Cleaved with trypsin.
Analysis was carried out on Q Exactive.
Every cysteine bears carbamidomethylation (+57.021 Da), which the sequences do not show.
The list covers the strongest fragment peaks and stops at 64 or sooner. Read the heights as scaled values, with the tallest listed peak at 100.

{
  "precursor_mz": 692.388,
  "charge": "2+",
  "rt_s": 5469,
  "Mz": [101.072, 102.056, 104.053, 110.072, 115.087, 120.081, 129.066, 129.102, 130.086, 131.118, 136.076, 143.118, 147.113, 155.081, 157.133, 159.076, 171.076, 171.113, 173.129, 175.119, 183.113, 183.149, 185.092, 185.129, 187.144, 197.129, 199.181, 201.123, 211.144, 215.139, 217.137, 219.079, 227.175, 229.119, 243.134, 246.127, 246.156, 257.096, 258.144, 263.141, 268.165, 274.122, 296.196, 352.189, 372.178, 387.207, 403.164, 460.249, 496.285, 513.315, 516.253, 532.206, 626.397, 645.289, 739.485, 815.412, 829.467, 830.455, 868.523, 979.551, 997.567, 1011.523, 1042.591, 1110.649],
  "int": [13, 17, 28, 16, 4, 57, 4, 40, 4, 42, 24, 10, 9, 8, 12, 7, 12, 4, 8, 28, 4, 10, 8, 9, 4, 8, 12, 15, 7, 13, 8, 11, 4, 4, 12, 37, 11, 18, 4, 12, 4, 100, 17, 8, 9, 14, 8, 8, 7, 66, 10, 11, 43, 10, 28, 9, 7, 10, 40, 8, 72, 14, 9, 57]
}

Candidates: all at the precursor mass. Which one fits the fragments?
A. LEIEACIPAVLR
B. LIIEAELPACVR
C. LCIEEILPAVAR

Chosen: C (LCIEEILPAVAR). Matched ions (b and y): 2 for A, 2 for B and 12 for C.

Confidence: 0.99
Peak identities: 102.056 [imm E], 143.118 [internal-AV-CO], 171.113 [internal-AV], 175.119 [y1], 183.149 [internal-LP-CO], 199.181 [internal-IL-CO], 211.144 [internal-LP], 215.139 [internal-IE-CO], 227.175 [internal-IL], 243.134 [internal-IE], 246.127 [a2], 246.156 [y2], 268.165 [internal-PAV], 274.122 [b2], 372.178 [internal-IEE], 387.207 [b3], 403.164 [internal-CIE], 496.285 [y5-NH3], 513.315 [y5], 516.253 [b4], 532.206 [internal-CIEE], 626.397 [y6], 645.289 [b5], 739.485 [y7], 868.523 [y8], 979.551 [y9-H2O], 997.567 [y9], 1110.649 [y10]